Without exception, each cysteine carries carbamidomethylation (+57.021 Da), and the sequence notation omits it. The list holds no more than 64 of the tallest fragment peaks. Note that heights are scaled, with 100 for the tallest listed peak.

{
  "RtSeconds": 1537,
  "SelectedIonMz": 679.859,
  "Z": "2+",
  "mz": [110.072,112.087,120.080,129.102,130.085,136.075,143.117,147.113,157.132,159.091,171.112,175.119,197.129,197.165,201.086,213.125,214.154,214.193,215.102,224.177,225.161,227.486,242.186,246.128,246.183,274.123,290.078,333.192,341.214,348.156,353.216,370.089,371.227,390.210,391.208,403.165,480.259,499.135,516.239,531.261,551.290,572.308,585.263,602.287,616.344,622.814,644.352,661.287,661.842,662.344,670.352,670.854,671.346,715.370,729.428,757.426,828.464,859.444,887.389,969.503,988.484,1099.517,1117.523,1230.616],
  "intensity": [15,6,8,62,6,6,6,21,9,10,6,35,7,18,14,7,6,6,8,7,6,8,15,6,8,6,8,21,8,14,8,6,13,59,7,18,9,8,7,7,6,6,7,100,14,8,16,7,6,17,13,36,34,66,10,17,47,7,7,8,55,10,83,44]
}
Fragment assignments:
175.119: y1
333.192: y3
390.210: y4
602.287: y6
715.370: y7
828.464: y8
988.484: y9
1117.523: y10
1230.616: y11
242.186: b2
371.227: b3
531.261: b4
644.352: b5
757.426: b6
969.503: b8
585.263: y6-NH3
1099.517: y10-H2O
224.177: b2-H2O
225.161: b2-NH3
353.216: b3-H2O
214.193: a2
616.344: a5
729.428: a6
670.854: prec-H2O(2+)
671.346: prec-NH3(2+)
246.128: internal CI-CO
274.123: internal CI
290.078: internal EC
403.165: internal LEC
112.087: R-NH3 immonium
Best hit: KLECILPDGTGR
Estimated probability: 99%
Alternatives: none close
Modified residues: only the fixed ones
Calculated monoisotopic mass: 1357.7024 Da
Share of listed intensity explained: 68%
Cleavages seen: 9 of 11
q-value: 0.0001
From protein: Nidogen-2 (NID2, A7E306)
Protein's organism: Bos taurus
Observed mass: 1357.703 Da
Residues the ladder does not order: P7-D8, T10-G11

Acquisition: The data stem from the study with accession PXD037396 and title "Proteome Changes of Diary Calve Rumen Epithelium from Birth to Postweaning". Species of origin: Bos taurus. Experimental condition: strain: Holstein; material: rumen epithelium. The protease here was trypsin. Run on Q Exactive HF, fragmented with HCD.